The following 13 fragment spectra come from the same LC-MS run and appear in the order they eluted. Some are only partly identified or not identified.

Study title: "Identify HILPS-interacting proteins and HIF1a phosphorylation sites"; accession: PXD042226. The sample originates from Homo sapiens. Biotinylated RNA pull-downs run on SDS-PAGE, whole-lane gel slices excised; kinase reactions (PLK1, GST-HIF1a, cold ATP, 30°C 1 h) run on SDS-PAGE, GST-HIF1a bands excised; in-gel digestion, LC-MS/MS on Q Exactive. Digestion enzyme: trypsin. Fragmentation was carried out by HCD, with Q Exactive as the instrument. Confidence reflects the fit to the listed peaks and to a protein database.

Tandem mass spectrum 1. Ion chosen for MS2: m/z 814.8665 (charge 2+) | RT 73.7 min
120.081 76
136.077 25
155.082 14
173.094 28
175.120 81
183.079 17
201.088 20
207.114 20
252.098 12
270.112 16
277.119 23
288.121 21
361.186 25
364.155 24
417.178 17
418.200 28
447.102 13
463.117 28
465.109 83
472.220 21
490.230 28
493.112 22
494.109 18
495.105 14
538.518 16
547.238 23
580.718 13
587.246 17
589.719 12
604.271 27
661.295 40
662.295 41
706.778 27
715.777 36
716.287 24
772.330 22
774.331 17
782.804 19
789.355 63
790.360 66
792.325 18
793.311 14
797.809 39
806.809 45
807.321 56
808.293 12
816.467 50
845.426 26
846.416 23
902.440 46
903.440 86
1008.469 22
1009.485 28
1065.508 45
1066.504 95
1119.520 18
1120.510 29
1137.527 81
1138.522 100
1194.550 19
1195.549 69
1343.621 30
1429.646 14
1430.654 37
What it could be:
* EASFEYLQNE[+57.0215]GER - 0.25
* EASFEYLQNEGE[+57.0215]R - 0.20
* another sequence or form - 0.55
Same sequence; the site is what is uncertain.
Matched peaks under the best match:
175.12	y1 +R
361.19	y3 +GE
661.30	y5 +NE[+57.0215]
789.36	y6 +Q
902.44	y7 +L
1065.51	y8 +Y
1194.55	y9 +E
201.09	b2 +EA
288.12	b3 +S
772.33	y6-NH3
183.08	b2-H2O
270.11	b3-H2O
417.18	b4-H2O
173.09	a2
364.16	int. SFE
120.08	imm(F)
136.08	imm(Y)

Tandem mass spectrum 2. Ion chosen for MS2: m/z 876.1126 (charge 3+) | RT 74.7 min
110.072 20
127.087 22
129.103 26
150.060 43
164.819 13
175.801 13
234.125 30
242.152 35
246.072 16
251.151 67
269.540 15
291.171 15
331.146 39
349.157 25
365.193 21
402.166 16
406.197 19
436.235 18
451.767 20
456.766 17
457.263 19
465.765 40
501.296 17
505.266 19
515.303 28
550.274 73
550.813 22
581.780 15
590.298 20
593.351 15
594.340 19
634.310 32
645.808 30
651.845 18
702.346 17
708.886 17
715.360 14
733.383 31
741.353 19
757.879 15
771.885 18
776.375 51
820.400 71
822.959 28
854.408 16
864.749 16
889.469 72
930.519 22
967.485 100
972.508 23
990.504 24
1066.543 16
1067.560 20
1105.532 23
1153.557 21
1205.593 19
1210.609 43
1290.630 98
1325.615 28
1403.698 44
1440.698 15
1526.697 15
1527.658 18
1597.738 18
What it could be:
* LHDKVHTVVASNN[+0.9840]GSVFSVEVDGSK - 0.80
* LHDKVHTVVASN[+0.9840]NGSVFSVEVDGSK - 0.15
Same sequence; the site is what is uncertain.
Matched peaks under the best match:
291.17	y3 +GSK
406.20	y4 +D
505.27	y5 +V
634.31	y6 +E
733.38	y7 +V
820.40	y8 +S
967.49	y9 +F
1066.54	y10 +V
1153.56	y11 +S
1210.61	y12 +G
1325.62	y13 +N[+0.9840]
1526.70	y15 +SN
1597.74	y16 +A
251.15	b2 +LH
593.35	b5 +DKV
930.52	b8 +HTV
465.77	b8^2
515.30	b9^2 +V
550.81	b10^2 +A
594.34	b11^2 +S
129.10	y1-H2O
715.36	y7-H2O
456.77	b8-H2O^2
771.89	b15-H2O^2
110.07	imm(H)

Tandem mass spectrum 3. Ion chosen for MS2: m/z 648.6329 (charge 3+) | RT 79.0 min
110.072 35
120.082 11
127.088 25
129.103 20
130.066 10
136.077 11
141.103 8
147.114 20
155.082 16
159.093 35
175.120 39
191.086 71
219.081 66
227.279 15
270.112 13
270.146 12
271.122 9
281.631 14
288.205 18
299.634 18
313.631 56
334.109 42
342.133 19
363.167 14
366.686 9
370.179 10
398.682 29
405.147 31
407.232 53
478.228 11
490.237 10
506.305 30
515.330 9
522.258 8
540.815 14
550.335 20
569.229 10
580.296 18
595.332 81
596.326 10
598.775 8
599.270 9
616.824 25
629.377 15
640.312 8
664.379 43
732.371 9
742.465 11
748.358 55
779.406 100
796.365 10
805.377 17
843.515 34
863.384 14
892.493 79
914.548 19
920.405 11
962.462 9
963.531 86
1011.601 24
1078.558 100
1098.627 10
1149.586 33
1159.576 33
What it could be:
* H[+57.0215]M[+15.9949]FHVAWVDPEDPYK - 0.60
* HM[+15.9949]FH[+57.0215]VAWVDPEDPYK - 0.10
* [+57.0215]-HM[+15.9949]FHVAWVDPEDPYK - 0.05
* another sequence or form - 0.25
Same sequence; the site is what is uncertain.
Matched peaks under the best match:
147.11	y1 +K
407.23	y3 +PY
522.26	y4 +D
748.36	y6 +PE
863.38	y7 +D
962.46	y8 +V
313.63	b4^2
363.17	b5^2 +V
796.37	b6 +A
398.68	b6^2
598.78	b9^2 +WVD
129.10	y1-H2O
342.13	int. DPE
110.07	imm(H)
120.08	imm(F)
136.08	imm(Y)
159.09	imm(W)

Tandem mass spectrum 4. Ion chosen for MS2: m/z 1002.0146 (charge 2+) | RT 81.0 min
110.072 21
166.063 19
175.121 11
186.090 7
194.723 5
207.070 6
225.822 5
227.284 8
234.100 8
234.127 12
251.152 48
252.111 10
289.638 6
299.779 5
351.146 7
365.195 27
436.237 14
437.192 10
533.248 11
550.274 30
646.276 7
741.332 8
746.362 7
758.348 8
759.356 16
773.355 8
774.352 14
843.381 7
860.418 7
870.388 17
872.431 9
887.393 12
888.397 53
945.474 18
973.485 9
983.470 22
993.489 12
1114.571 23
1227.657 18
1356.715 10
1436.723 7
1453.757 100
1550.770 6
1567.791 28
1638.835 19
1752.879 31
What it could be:
* IHNANPELTD[-18.0106]GQIQAMLR - 0.65
* IHNANPELT[-18.0106]DGQIQAMLR - 0.20
* another sequence or form - 0.15
Same sequence; the site is what is uncertain.
Matched peaks under the best match:
175.12	y1 +R
1114.57	y10
1227.66	y11 +L
1356.72	y12 +E
1453.76	y13 +P
1567.79	y14 +N
1638.84	y15 +A
1752.88	y16 +N
945.47	y17^2 +H
251.15	b2 +IH
365.20	b3 +N
436.24	b4 +A
550.27	b5 +N
1436.72	y13-NH3
1550.77	y14-NH3
533.25	b5-NH3
872.43	b8-NH3
973.49	b9-NH3
186.09	int. NA
252.11	int. HN
437.19	int. HNAN
110.07	imm(H)

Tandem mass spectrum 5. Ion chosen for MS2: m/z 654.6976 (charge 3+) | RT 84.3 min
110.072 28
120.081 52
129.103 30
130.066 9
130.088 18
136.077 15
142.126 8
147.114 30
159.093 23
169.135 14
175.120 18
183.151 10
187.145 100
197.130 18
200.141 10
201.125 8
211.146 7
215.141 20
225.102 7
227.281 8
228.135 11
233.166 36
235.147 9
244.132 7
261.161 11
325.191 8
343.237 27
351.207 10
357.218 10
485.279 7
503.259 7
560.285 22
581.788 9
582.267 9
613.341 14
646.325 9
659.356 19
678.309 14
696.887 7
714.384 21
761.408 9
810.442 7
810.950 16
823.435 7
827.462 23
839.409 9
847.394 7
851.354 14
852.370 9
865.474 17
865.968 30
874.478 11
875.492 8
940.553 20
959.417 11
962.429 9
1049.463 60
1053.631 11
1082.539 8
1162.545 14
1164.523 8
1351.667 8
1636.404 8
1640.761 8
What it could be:
* TIQVENSHLILTGAGALN[-17.0265]K - 0.65
* another sequence or form - 0.35
Matched peaks:
147.11	y1 +K
244.13	y2 +N[-17.0265]
357.22	y3 +L
485.28	y5 +GA
613.34	y7 +GA
714.38	y8 +T
827.46	y9 +L
940.55	y10 +I
1053.63	y11 +L
810.44	y16^2
874.48	y17^2 +Q
215.14	b2 +TI
129.10	y1-H2O
130.09	y1-NH3
865.47	y17-H2O^2
865.97	y17-NH3^2
197.13	b2-H2O
325.19	b3-H2O
503.26	b9-NH3^2
187.15	a2
110.07	imm(H)

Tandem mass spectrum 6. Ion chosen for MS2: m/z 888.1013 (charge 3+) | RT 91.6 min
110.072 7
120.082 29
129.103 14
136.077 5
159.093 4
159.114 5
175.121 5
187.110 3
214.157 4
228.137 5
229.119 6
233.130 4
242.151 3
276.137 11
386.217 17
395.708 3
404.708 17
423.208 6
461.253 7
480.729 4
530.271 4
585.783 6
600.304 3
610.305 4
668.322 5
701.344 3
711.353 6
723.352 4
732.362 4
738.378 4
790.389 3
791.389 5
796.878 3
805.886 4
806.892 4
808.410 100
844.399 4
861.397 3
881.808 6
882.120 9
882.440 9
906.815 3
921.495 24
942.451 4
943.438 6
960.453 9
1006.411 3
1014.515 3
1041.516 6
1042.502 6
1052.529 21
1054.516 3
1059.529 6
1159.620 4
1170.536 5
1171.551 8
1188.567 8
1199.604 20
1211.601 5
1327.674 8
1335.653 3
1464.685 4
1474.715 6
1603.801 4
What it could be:
* QLKDN[+0.9840]TC[+57.0215]VVEFQFMLPTSHPNR - 0.90
Matched peaks:
175.12	y1 +R
386.22	y3 +PN
610.31	y5 +SH
711.35	y6 +T
808.41	y7 +P
404.71	y7^2
921.50	y8 +L
461.25	y8^2
1052.53	y9 +M
1199.60	y10 +F
1327.67	y11 +Q
1474.72	y12 +F
242.15	b2 +QL
600.30	b5 +KDN[+0.9840]
701.34	b6 +T
960.45	b8 +C[+57.0215]V
480.73	b8^2
1059.53	b9 +V
530.27	b9^2
1188.57	b10 +E
668.32	b11^2 +F
805.89	b13^2 +QF
790.39	y7-H2O
791.39	y7-NH3
395.71	y7-H2O^2
942.45	b8-H2O
1041.52	b9-H2O
1042.50	b9-NH3
1170.54	b10-H2O
1171.55	b10-NH3
585.78	b10-H2O^2
723.35	b12-H2O^2
796.88	b13-H2O^2
214.16	a2
229.12	int. VE
276.14	int. FQ
423.21	int. FQF
110.07	imm(H)
120.08	imm(F)

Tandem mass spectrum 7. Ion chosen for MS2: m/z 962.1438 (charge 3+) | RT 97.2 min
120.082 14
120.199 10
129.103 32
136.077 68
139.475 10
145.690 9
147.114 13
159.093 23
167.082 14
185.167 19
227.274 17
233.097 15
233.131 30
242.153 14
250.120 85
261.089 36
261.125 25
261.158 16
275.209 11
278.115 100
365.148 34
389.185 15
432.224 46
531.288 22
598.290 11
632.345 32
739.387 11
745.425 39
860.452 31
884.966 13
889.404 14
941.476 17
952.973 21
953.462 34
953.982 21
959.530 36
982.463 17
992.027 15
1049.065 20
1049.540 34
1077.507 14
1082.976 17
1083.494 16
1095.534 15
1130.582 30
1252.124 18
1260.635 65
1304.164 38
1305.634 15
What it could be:
* NYSPYYNTIDD[-18.0106]LKDQIVDLTVGNNK - 0.30
* NYSPYYNTIDDLKD[-18.0106]QIVDLTVGNNK - 0.30
* NYSPYYNTID[-18.0106]DLKDQIVDLTVGNNK - 0.30
* another sequence or form - 0.10
Same sequence; the site is what is uncertain.
Matched peaks under the best match:
147.11	y1 +K
261.16	y2 +N
432.22	y4 +GN
531.29	y5 +V
632.35	y6 +T
745.43	y7 +L
860.45	y8 +D
959.53	y9 +V
884.97	y16^2
992.03	y18^2 +TI
1049.07	y19^2 +N
1130.58	y20^2 +Y
1260.64	y22^2 +PY
1304.16	y23^2 +S
278.12	b2 +NY
365.15	b3 +S
129.10	y1-H2O
1252.12	y22-NH3^2
261.09	b2-NH3
250.12	a2
233.13	int. PY-CO
242.15	int. QI
261.13	int. PY
136.08	imm(Y)

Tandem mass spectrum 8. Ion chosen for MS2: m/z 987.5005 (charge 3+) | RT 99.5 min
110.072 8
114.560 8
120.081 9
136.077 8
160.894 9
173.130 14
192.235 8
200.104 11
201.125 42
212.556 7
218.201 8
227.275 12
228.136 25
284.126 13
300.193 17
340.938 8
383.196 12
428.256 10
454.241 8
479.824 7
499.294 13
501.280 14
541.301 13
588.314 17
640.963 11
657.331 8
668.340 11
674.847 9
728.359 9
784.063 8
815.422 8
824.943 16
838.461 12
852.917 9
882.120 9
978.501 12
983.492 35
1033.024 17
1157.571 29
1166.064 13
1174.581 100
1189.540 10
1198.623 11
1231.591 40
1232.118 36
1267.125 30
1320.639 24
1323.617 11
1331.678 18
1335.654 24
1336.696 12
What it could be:
* SLVQANPE[+57.0215]VAMDSIIHMTQHISPTQR - 0.75
* another sequence or form - 0.25
Matched peaks:
501.28	y4
588.31	y5 +S
838.46	y7 +HI
1198.62	y10 +MTQ
1335.65	y11 +H
668.34	y11^2
824.94	y14^2 +SII
983.49	y17^2 +AMD
1033.02	y18^2 +V
1174.58	y20^2 +PE[+57.0215]
1231.59	y21^2 +N
1267.13	y22^2 +A
201.13	b2 +SL
300.19	b3 +V
428.26	b4 +Q
499.29	b5 +A
1166.06	y20-NH3^2
978.50	b9-NH3
1320.64	b24-H2O^2
173.13	a2
200.10	int. QA
228.14	int. VQ
284.13	int. PE[+57.0215]
383.20	int. PE[+57.0215]V
110.07	imm(H)

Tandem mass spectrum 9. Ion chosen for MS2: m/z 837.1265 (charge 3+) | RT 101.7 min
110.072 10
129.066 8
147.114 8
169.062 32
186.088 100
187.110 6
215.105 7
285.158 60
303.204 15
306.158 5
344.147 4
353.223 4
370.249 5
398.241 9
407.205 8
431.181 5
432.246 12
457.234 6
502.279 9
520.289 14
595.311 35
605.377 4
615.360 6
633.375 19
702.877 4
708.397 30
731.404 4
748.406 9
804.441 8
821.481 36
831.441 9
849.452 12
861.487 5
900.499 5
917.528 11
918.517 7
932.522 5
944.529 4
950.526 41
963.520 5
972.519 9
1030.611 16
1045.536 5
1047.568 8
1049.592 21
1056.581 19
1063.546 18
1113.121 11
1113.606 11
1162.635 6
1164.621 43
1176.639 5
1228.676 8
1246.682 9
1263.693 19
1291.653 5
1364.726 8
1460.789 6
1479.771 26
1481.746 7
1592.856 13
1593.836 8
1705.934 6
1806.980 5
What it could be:
* GQVLPAHTLLN[+0.9840]TVDVELIYEGVK - 0.98
Matched peaks:
147.11	y1 +K
303.20	y3 +GV
432.25	y4 +E
595.31	y5 +Y
708.40	y6 +I
821.48	y7 +L
950.53	y8 +E
1049.59	y9 +V
1164.62	y10 +D
1263.69	y11 +V
1364.73	y12 +T
1479.77	y13 +N[+0.9840]
1592.86	y14 +L
1705.93	y15 +L
1806.98	y16 +T
972.52	y17^2 +H
1056.58	y19^2 +PA
1113.12	y20^2 +L
1162.64	y21^2 +V
186.09	b2 +GQ
285.16	b3 +V
398.24	b4 +L
804.44	b8
917.53	b9 +L
1030.61	b10 +L
1246.68	b12 +N[+0.9840]T
1460.79	b14 +VD
932.52	y8-H2O
963.52	y17-H2O^2
1047.57	y19-H2O^2
169.06	b2-NH3
900.50	b9-NH3
1228.68	b12-H2O
370.25	a4
187.11	int. VD-CO
215.11	int. VD
306.16	int. PAH
344.15	int. DVE
407.21	int. PAHT
431.18	int. N[+0.9840]TVD
457.23	int. DVEL
520.29	int. PAHTL
633.38	int. PAHTLL
110.07	imm(H)

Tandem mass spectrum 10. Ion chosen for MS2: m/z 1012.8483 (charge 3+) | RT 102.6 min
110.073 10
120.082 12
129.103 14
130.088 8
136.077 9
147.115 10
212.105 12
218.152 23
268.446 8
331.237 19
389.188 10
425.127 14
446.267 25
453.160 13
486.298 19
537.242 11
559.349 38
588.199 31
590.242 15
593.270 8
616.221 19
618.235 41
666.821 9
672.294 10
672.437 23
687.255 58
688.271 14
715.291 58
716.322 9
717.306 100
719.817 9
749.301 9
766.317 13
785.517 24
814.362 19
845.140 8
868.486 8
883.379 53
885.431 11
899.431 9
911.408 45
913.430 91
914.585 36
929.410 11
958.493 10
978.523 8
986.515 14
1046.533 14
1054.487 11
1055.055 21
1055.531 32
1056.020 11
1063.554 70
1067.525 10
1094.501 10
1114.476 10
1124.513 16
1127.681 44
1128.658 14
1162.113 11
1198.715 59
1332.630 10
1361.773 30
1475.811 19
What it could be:
* M[+15.9949]AD[-18.0106]HYVPVPGGPNNNNYANVELILDIAK - 0.65
* MAD[-18.0106]H[+15.9949]YVPVPGGPNNNNYANVELILDIAK - 0.20
* another sequence or form - 0.15
Same sequence; the site is what is uncertain.
Matched peaks under the best match:
147.12	y1 +K
218.15	y2 +A
331.24	y3 +I
446.27	y4 +D
559.35	y5 +L
672.44	y6 +I
785.52	y7 +L
1127.68	y10 +NVE
1198.72	y11 +A
1361.77	y12 +Y
1475.81	y13 +N
986.52	y18^2
1063.55	y20^2 +PG
453.16	b4
616.22	b5 +Y
715.29	b6 +V
911.41	b8 +PV
129.10	y1-H2O
130.09	y1-NH3
1055.06	y20-NH3^2
212.11	int. PN
537.24	int. PGGPNN
110.07	imm(H)
136.08	imm(Y)

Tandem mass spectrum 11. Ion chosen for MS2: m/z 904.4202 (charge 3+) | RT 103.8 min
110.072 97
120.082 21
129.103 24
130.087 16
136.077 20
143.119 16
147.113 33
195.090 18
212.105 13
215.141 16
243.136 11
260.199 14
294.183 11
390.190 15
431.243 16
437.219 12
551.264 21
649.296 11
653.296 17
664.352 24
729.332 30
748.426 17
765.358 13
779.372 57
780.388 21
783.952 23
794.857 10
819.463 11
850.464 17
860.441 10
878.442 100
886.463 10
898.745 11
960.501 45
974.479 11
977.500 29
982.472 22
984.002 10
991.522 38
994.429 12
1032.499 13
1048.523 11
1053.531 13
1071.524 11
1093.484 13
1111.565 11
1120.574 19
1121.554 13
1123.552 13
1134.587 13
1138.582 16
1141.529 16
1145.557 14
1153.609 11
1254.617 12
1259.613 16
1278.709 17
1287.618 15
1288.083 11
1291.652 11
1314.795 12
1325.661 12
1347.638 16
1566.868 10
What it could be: unknown

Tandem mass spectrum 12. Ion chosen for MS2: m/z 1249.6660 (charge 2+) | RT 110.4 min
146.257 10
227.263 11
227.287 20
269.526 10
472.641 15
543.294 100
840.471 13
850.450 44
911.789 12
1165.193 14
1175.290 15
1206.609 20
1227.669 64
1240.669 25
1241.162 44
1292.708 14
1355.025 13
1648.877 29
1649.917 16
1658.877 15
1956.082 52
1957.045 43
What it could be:
* [+57.0215]-TLRDPSLPLLELQDIMTSVSGR - 0.35
* another sequence or form - 0.65
Matched peaks:
850.45	y8
1206.61	y11 +LQD
1658.88	y15
1956.08	y18 +PSL
543.29	b4
840.47	b7 +PSL
1292.71	b11
1648.88	b14 +LQD
1240.67	prec-H2O^2
1241.16	prec-NH3^2

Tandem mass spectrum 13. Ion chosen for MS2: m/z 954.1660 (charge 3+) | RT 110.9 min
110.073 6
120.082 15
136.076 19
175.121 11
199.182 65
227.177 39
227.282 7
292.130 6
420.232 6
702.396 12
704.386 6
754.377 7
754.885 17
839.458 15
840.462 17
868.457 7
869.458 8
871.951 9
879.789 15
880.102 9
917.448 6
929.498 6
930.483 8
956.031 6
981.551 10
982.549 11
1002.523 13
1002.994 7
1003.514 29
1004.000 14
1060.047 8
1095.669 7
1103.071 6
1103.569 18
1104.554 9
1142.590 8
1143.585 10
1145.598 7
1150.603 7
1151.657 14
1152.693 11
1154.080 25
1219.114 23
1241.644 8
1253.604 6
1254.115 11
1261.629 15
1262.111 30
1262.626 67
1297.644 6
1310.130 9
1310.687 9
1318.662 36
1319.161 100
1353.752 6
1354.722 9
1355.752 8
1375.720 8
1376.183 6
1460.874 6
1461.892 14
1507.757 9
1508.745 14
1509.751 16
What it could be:
* LILSETSIFDVLPNFFYHSNQVVR + a sodium ion in place of a proton (+21.982 Da) (site open) - 0.40
* another sequence or form - 0.60
Matched peaks:
175.12	y1 +R
702.40	y6
839.46	y7 +H
420.23	y7^2
1002.52	y8 +Y
1507.76	y12
754.38	y12^2
227.18	b2 +LI
1353.75	b12
199.18	a2
110.07	imm(H)
120.08	imm(F)
136.08	imm(Y)